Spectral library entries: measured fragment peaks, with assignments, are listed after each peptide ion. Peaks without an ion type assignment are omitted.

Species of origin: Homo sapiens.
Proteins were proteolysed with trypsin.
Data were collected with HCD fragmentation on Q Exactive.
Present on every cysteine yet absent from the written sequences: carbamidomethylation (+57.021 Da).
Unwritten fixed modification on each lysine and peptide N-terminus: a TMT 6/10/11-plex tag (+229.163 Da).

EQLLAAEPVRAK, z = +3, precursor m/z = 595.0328
[230.170,100] intact tag
[331.217,9] a1
[359.212,14] b1
[376.275,45] y1
[391.757,9] y5-NH3++
[400.271,35] y5++
[447.312,27] y2
[459.274,3] a2
[487.272,23] b2
[572.359,12] a3
[586.380,6] y3-NH3
[600.358,24] b3
[685.452,10] y4-NH3
[712.943,5] y11++
[713.443,21] b4
[782.509,14] y5-NH3
[784.475,18] b5
[799.530,3] y5
[855.515,13] b6
[984.557,14] b7
[999.615,5] y7
[1070.657,11] y8
Estimated confidence: 0.99

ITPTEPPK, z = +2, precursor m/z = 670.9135
[181.097,2] internal-TP-H2O
[199.108,4] internal-TP
[230.170,95] intact tag
[315.259,31] a1
[343.254,45] b1
[376.275,54] y1
[416.306,8] a2
[426.293,2] b2-H2O
[444.301,38] b2
[473.328,25] y2
[552.371,4] y3-H2O
[570.381,100] y3
[614.409,2] a4
[642.404,7] b4
[661.909,2] p-H2O++
[681.414,5] y4-H2O
[699.425,5] y4
[743.450,11] a5
[753.436,4] b5-H2O
[771.445,26] b5
[879.514,2] y6-H2O
[897.525,23] y6
[980.558,4] y7-H2O
[998.572,11] y7
Estimated confidence: 0.99

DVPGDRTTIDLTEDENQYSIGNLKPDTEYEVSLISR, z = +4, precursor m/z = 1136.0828
[175.119,16] y1
[230.171,76] intact tag
[345.198,60] b1
[416.271,11] a2
[444.266,31] b2
[575.353,13] y5
[642.416,7] internal-GNLK
[650.342,92] b10++
[674.421,18] y6
[706.881,17] b11++
[713.369,25] b5
[821.928,20] b13++
[870.434,6] b14-H2O++
[879.445,34] b14++
[883.482,12] y13++
[943.966,15] b15++
[966.526,16] y8
[1000.985,6] b16++
[1025.559,24] y16++
[1045.207,18] b24+++
[1065.018,28] b17++
[1082.094,5] y17++
[1115.902,18] b26+++
[1125.613,11] y18++
[1131.824,5] p-NH3++++
[1132.074,25] p-NH3++++ 13C
[1132.326,17] p-NH3++++ 13C2
[1146.548,12] b18++
[1181.053,6] b19-H2O++
[1190.057,5] b19++
[1196.616,44] y10
[1207.141,6] y19++
[1246.607,6] b20++
[1299.681,13] b10
[1332.141,6] b22++
[1392.706,11] y22++
[1399.708,12] y35+++
[1408.699,100] y12
[1621.817,14] y26++
[1765.948,6] y13
[2050.115,6] y16
Estimated confidence: 0.99

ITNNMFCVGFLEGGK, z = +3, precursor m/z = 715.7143
[120.081,61] imm. F
[133.043,14] imm. C(cam)
[177.103,6] internal-GF-CO
[205.098,5] internal-GF
[215.140,4] internal-LE-CO
[230.171,33] intact tag
[232.112,12] internal-CV-CO
[233.165,7] internal-FL-CO
[243.134,5] internal-LE
[260.107,7] internal-CV
[261.160,3] internal-FL
[308.107,4] internal-FC
[315.260,6] a1
[317.129,13] internal-CVG
[318.182,2] internal-GFL
[343.255,15] b1
[376.277,16] y1
[433.298,26] y2
[444.303,8] b2
[490.320,96] y3
[558.346,19] b3
[601.352,12] y4-H2O
[619.363,66] y4
[644.394,10] a4
[655.362,2] b4-NH3
[672.390,100] b4
[732.448,27] y5
[775.437,17] a5
[786.404,2] b5-NH3
[803.431,76] b5
[879.517,7] y6
[922.505,11] a6
[933.471,3] b6-NH3
[936.538,18] y7
[950.499,48] b6
[1035.604,4] y8
[1082.536,12] a7
[1093.505,2] b7-NH3
[1110.531,26] b7
[1181.604,2] a8
[1209.598,5] b8
[1266.621,17] b9
Estimated confidence: 0.99

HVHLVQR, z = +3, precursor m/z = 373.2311
[158.092,4] y1-NH3
[175.119,35] y1
[230.170,49] intact tag
[286.151,16] y2-NH3
[302.182,17] b3++
[303.178,13] y2
[339.235,24] a1
[367.229,100] b1
[385.219,4] y3-NH3
[402.246,43] y3
[438.302,16] a2
[466.297,52] b2
[515.330,51] y4
[603.356,8] b3
[652.388,11] y5
Estimated confidence: 0.99